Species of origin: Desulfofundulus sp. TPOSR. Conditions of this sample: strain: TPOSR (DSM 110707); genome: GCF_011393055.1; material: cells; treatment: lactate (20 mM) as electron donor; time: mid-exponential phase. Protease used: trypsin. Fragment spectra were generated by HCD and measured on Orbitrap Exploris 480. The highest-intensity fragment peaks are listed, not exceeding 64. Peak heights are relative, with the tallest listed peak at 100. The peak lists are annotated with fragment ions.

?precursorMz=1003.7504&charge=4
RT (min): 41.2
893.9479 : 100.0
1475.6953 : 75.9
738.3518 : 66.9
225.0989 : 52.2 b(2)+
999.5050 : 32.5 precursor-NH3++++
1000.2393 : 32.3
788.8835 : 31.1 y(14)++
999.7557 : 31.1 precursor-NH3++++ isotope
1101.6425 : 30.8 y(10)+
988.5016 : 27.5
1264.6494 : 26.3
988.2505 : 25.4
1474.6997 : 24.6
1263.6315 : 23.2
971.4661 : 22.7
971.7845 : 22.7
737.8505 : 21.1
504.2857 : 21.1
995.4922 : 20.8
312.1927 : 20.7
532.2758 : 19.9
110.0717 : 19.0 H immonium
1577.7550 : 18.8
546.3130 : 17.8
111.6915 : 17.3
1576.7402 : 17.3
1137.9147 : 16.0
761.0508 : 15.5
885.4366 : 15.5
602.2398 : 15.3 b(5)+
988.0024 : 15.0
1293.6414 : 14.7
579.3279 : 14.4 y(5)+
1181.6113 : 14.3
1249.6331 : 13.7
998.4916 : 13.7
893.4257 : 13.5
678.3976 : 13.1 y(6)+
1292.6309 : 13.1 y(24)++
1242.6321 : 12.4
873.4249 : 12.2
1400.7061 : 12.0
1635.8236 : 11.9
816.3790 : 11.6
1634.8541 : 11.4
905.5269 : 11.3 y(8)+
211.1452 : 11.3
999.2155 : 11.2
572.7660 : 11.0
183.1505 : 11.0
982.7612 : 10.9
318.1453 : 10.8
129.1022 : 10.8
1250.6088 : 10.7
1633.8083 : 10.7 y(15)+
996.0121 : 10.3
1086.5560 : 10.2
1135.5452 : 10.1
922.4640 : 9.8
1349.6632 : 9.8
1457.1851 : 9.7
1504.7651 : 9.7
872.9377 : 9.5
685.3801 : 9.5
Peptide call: SHMVM(+15.99)PHGIHATISDLVTQAHVGMDNDPVNLVFSAVR
Probability: 45%
Could also be: SHM(+15.99)VMPHGIHATISDLVTQAHVGMDNDPVNLVFSAVR (40%)
Positional isomers that this scan does not fully resolve.
Neutral mass: 4010.972 Da